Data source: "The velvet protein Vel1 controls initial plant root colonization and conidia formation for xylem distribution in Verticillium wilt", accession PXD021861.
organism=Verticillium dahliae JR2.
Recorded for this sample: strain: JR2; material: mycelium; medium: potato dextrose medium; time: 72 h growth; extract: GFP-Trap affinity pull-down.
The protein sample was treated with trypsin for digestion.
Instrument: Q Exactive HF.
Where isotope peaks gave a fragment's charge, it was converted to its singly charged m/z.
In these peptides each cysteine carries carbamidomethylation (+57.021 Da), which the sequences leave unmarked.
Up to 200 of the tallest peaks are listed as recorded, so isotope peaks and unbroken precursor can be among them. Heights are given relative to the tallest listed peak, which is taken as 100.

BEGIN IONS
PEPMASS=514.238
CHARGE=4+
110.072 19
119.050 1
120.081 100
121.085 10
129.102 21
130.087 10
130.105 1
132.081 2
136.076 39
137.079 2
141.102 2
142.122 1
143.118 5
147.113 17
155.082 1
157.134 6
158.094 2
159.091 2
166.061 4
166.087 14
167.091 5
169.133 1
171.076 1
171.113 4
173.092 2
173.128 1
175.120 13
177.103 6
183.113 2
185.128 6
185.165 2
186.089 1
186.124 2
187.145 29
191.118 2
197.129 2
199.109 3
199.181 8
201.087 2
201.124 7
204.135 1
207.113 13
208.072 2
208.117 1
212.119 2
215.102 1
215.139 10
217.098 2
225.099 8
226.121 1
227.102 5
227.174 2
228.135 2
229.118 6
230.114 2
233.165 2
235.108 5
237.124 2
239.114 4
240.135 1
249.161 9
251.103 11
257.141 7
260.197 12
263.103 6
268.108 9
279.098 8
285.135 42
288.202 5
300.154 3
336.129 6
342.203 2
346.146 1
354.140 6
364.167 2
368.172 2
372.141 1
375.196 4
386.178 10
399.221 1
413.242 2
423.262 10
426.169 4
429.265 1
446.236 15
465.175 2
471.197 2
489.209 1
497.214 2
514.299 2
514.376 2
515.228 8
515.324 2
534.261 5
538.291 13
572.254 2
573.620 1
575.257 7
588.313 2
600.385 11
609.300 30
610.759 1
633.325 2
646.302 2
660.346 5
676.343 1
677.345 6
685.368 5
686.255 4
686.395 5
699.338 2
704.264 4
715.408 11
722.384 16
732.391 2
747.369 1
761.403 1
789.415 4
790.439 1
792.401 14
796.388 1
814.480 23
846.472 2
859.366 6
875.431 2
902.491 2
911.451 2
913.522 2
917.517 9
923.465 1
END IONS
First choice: FHTEFQSHEPEFDYLK
Confidence: 0.99
Chemical formula: C96H128N22O29; Theoretical neutral mass: 2052.9218 Da; Intensity explained: 42%; Bond coverage: 7 of 15; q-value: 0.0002; Precursor neutral mass: 2052.923 Da; Order not shown by the fragments: F1-H2, E4-E9, P10-F12
Peak assignments: 147.11 -> y1; 260.20 -> y2; 423.26 -> y3; 538.29 -> y4; 911.45 -> y7; 285.14 -> b2; 386.18 -> b3; 572.25 -> b9++; 129.10 -> y1-H2O; 130.09 -> y1-NH3; 796.39 -> y6-H2O; 368.17 -> b3-H2O; 497.21 -> b4-H2O; 859.37 -> b7-H2O; 257.14 -> a2; 336.13 -> int SHE-H2O; 354.14 -> int SHE; 426.17 -> int FDY; 515.23 -> int HTEF; 110.07 -> imm. H; 120.08 -> imm. F; 136.08 -> imm. Y; 121.09 -> imm. F M+1; 130.11 -> y1-H2O M+1; 137.08 -> imm. Y M+1